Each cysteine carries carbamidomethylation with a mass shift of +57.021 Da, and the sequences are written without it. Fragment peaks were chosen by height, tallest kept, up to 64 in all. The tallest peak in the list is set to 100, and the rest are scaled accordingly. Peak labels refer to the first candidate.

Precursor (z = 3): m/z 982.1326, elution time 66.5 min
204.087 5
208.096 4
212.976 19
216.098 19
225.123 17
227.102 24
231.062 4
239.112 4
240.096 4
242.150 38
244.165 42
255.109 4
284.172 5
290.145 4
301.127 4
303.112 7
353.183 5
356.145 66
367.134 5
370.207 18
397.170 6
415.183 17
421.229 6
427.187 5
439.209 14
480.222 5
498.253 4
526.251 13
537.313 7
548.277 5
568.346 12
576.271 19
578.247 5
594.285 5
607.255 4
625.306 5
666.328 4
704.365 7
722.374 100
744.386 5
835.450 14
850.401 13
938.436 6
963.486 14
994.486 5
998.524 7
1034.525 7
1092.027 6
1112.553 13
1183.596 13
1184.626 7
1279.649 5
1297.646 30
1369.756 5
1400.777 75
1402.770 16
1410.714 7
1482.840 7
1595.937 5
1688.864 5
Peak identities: y2 +HK 284.172 | y3 +H 421.229 | y6 +PGF 722.374 | y7 +I 835.450 | y8 +Y 998.524 | y9 +N 1112.553 | y10 +A 1183.596 | y11 +N 1297.646 | y12 +I 1410.714 | y17(2+) 994.486 | b2 +IQ 242.150 | b3 +Q 370.207 | y9-17(2+) 548.277 | b2-17 225.123 | b3-17 353.183 | internal-DPTT 415.183 | internal-PGFH 439.209 | internal-PGFHH 576.271 | internal-PTTDY 578.247
Interpretation: IQQLDDEDPTTDYINANYIPGFHHK
Confidence: 50%
Runners-up: LQQLDDEDPTTDYINANYIPGFHHK 50%
Measured neutral mass: 2943.376 Da

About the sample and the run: Sampled organism(s): Dreissena polymorpha. Digest: trypsin. Instrument used: Q Exactive HF.